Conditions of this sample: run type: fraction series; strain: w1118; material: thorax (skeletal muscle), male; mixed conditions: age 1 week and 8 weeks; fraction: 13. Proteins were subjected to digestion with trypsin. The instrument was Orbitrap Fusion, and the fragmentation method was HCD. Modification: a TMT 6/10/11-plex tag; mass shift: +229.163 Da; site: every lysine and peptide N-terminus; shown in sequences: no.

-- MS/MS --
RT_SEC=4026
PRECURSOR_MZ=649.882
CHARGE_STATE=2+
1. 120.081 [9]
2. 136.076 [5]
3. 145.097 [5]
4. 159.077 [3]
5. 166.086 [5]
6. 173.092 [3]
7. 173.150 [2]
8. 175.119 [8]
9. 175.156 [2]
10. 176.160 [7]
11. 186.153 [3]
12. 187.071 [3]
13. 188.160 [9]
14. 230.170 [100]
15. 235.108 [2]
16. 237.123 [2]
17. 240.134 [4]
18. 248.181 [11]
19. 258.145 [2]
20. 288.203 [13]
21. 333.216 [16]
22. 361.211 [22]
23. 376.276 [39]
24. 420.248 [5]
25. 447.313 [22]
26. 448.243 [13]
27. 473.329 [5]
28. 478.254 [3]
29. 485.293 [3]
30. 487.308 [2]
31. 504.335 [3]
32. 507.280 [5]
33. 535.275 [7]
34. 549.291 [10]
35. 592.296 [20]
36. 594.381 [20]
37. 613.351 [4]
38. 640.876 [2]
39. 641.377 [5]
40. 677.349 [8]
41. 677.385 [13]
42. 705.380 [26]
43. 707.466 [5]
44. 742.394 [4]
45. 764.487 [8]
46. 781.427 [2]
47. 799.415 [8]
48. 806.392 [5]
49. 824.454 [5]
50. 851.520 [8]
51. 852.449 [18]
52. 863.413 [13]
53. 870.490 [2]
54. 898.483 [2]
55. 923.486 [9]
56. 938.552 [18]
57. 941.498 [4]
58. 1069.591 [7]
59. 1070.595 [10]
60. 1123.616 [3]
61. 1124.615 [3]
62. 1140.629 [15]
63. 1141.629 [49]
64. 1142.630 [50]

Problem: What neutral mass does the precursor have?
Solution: Result 1297.749 Da; calc: (m/z − 1.00728) × 2.

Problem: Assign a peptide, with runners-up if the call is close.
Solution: MSSGLFAK
Confidence: 0.99

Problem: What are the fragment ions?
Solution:
ion	m/z
imm F	120.081
intact tag	230.170
SGL-H2O internal	240.134
SGL internal	258.145
a1+	333.216
b1+	361.211
y1+	376.276
a2+	420.248
y2+	447.313
b2+	448.243
a3+	507.280
b3+	535.275
b4+	592.296
y3+	594.381
precursor-H2O++	640.876
a5+	677.385
b5+	705.380
y4+	707.466
y5+	764.487
a6+	824.454
y6+	851.520
b6+	852.449
b7+	923.486
y7+	938.552

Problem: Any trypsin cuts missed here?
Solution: No.

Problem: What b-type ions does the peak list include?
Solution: b1, b2, b3, b4, b5, b6 and b7.